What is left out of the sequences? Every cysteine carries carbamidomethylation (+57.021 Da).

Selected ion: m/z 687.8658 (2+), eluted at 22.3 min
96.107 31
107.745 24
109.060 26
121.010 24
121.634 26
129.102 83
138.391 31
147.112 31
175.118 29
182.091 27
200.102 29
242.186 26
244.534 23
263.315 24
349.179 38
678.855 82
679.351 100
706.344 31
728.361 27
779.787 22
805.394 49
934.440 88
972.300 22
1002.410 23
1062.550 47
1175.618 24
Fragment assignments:
175.118  y1
182.091  b2-18
200.102  b2
242.186  internal-LK
349.179  y3
678.855  prec-18^2
679.351  prec-17^2
706.344  y6
805.394  y7
934.440  y8
1062.550  y9
1175.618  y10
ID: QALKEVELDSSR
Certainty: high
Could also be: none found
Modified residues: none
Formula: C57H99N17O22
Precursor error: +1.4 ppm
Backbone bonds with an ion: 7 of 11
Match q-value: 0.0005
Protein's organism: Aspergillus brasiliensis
Order taken from the database: Q1-A2, E7-D9

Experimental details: Sampled organism(s): Aspergillus brasiliensis CBS 101740. Sample details: strain: CBS 101740; material: conidia; treatment: untreated control; dose: 0 J/cm2. Protease for the digest: trypsin. Which instrument? Q Exactive HF.